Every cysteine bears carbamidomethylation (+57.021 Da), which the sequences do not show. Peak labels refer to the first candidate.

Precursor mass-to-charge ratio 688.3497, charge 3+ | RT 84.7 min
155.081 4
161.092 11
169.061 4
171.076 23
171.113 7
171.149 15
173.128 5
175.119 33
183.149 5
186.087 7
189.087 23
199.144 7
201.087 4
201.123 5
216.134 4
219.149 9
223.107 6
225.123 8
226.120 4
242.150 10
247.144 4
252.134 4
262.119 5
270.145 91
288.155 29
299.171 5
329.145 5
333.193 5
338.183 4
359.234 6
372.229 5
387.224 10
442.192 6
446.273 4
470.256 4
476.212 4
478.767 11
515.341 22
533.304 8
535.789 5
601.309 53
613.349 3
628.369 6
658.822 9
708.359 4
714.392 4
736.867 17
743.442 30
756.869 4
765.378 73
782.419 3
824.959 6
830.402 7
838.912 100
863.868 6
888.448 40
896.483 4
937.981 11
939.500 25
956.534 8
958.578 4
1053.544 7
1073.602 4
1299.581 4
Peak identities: 175.119 y1, 515.341 y4, 956.534 y8, 478.767 y8 2+, 535.789 y9 2+, 601.309 y10 2+, 658.822 y11 2+, 708.359 y12 2+, 736.867 y13 2+, 765.378 y14 2+, 838.912 y15 2+, 888.448 y16 2+, 937.981 y17 2+, 189.087 b2, 288.155 b3, 387.224 b4, 714.392 y6-NH3, 939.500 y8-NH3, 470.256 y8-NH3 2+, 1053.544 y9-NH3, 756.869 y14-NH3 2+, 830.402 y15-NH3 2+, 171.076 b2-H2O, 270.145 b3-H2O, 161.092 a2, 171.149 int. VV-CO, 173.128 int. TV-CO, 199.144 int. VV, 201.123 int. TV, 219.149 int. VF-CO, 226.120 int. PQ, 247.144 int. VF, 262.119 int. FGG, 329.145 int. GGVD, 442.192 int. PQTD
Putative peptide: STVVFGGVDMNPQTDALRR
Reliability: 0.99
Modifications: none | Formula: C87H143N27O29S | Intensity explained: 80% | Bonds covered: 12 of 18 | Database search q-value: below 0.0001 | From protein: DEAD-box ATP-dependent RNA helicase RhpA (rhlE, Q1LK67) | Protein positions: 180-198

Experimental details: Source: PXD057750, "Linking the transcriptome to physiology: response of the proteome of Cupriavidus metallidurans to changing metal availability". This one is from Cupriavidus metallidurans CH34. Conditions of this sample: medium: Tris-buffered mineral salt medium with sodium gluconate. The proteins underwent trypsin digestion. Instrument = Orbitrap Exploris 480; fragmentation = HCD.